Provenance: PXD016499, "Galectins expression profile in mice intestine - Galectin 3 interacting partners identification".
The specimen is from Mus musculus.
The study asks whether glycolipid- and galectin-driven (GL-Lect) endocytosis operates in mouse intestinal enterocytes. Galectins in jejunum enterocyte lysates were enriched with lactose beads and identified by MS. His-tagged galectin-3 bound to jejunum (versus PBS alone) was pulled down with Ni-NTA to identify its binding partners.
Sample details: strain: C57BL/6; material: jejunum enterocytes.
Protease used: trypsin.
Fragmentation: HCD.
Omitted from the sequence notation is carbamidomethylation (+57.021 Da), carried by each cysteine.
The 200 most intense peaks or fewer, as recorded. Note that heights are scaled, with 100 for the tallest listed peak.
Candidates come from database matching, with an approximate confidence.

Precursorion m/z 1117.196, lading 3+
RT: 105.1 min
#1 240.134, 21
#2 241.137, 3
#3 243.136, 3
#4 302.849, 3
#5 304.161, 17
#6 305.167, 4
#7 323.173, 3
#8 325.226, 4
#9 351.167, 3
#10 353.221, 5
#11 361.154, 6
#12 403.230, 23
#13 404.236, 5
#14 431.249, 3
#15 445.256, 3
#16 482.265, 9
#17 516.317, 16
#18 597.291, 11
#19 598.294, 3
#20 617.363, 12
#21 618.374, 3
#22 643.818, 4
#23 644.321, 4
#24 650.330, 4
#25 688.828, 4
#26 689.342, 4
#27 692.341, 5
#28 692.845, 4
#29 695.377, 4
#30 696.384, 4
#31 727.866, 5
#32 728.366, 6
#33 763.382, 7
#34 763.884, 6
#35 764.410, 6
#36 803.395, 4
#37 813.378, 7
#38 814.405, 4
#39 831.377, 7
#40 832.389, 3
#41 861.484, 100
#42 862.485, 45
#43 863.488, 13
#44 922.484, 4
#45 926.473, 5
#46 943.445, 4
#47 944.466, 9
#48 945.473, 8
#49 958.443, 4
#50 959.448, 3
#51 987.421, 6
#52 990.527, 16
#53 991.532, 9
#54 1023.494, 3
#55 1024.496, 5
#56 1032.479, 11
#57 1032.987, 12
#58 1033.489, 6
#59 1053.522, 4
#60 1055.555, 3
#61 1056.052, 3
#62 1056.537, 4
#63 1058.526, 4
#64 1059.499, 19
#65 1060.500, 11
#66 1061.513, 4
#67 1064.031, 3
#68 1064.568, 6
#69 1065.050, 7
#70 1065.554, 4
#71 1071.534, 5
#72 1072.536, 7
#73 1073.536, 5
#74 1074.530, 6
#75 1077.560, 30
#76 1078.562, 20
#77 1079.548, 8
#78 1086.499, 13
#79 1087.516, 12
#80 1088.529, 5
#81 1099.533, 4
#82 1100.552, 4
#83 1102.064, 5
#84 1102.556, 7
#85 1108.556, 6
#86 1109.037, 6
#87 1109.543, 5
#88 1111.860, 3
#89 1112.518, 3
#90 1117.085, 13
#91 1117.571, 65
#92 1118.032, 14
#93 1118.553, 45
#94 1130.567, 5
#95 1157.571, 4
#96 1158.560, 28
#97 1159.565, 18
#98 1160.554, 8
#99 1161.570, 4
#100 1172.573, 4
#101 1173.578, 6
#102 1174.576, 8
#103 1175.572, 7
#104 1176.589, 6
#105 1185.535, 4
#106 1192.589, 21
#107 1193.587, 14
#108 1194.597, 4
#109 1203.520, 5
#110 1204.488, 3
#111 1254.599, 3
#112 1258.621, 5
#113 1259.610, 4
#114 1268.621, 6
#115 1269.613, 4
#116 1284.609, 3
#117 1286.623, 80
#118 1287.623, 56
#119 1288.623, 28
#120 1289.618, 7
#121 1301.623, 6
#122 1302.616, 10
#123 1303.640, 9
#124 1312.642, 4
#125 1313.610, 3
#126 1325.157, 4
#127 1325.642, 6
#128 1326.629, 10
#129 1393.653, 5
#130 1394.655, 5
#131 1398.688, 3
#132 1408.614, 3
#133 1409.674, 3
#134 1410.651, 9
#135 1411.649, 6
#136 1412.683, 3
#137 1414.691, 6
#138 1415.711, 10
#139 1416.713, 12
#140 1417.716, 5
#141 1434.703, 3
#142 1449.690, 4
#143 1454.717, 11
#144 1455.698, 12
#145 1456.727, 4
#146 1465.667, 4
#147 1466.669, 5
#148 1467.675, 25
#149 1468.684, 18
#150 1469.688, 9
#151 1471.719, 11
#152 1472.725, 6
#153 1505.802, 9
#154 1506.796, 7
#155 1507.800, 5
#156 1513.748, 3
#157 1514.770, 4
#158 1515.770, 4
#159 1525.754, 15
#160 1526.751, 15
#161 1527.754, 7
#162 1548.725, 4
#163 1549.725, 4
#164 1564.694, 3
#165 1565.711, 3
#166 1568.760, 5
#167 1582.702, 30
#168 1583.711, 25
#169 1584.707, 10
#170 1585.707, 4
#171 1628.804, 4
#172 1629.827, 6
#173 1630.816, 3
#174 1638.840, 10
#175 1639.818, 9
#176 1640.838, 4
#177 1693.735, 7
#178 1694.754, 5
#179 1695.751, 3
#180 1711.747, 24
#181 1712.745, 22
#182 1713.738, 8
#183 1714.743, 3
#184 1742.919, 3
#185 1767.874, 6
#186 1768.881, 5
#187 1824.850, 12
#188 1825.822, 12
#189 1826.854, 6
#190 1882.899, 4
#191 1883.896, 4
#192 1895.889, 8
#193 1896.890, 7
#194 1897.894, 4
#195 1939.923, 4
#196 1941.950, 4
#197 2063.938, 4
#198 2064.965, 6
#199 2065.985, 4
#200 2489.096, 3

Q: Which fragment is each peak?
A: 304.161 -> y2; 403.230 -> y3; 516.317 -> y4; 617.363 -> y5; 861.484 -> y7; 431.249 -> y7 2+; 990.527 -> y8; 1077.560 -> y9; 1192.589 -> y10; 1410.651 -> y11; 1467.675 -> y12; 1582.702 -> y13; 1711.747 -> y14; 1824.850 -> y15; 1895.889 -> y16; 2063.938 -> y18; 1032.479 -> y18 2+; 361.154 -> b3; 831.377 -> b7; 944.466 -> b8; 1059.499 -> b9; 1158.560 -> b10; 1286.623 -> b11; 643.818 -> b11 2+; 692.341 -> b12 2+; 1454.717 -> b13; 727.866 -> b13 2+; 1525.754 -> b14; 763.382 -> b14 2+; 1638.840 -> b15; 1767.874 -> b16; 1882.899 -> b17; 1939.923 -> b18; 2489.096 -> b22; 1174.576 -> y10-H2O; 1449.690 -> y12-H2O; 1564.694 -> y13-H2O; 1693.735 -> y14-H2O; 1023.494 -> y18-H2O 2+; 1087.516 -> y19-H2O 2+; 813.378 -> b7-H2O; 1268.621 -> b11-H2O; 1408.614 -> b25-H2O 2+; 1465.667 -> b26-NH3 2+; 1130.567 -> a10; 1258.621 -> a11; 240.134 -> int(PAA); 243.136 -> int(LE); 353.221 -> int(PAAL); 482.265 -> int(PAALE); 597.291 -> int(PAALED); 241.137 -> int(PAA) iso1; 305.167 -> y2 iso1; 404.236 -> y3 iso1; 598.294 -> int(PAALED) iso1; 644.321 -> b11 2+ iso1; 692.845 -> b12 2+ iso1; 728.366 -> b13 2+ iso1; 763.884 -> b14 2+ iso1; 862.485 -> y7 iso1; 863.488 -> y7 iso2; 945.473 -> b8 iso1; 991.532 -> y8 iso1; 1032.987 -> y18 2+ iso1; 1033.489 -> y18 2+ iso2; 1060.500 -> b9 iso1; 1061.513 -> b9 iso2; 1078.562 -> y9 iso1; 1159.565 -> b10 iso1; 1175.572 -> y10-H2O iso1; 1193.587 -> y10 iso1; 1194.597 -> y10 iso2; 1287.623 -> b11 iso1; 1288.623 -> b11 iso2; 1289.618 -> b11 iso3; 1411.649 -> y11 iso1; 1468.684 -> y12 iso1; 1469.688 -> y12 iso2; 1526.751 -> b14 iso1; 1527.754 -> b14 iso2; 1565.711 -> y13-H2O iso1; 1583.711 -> y13 iso1; 1584.707 -> y13 iso2; 1585.707 -> y13 iso3; 1712.745 -> y14 iso1; 1713.738 -> y14 iso2; 1714.743 -> y14 iso3; 1768.881 -> b16 iso1; 1883.896 -> b17 iso1; 1896.890 -> y16 iso1; 1897.894 -> y16 iso2

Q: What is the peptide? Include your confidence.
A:
1) TVCIYGHLDVQPAALEDGW(+31.99)DSEPFTLVER, probability 0.90

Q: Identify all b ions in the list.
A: b3, b7, b8, b9, b10, b11, b12, b13, b14, b15, b16, b17, b18 and b22.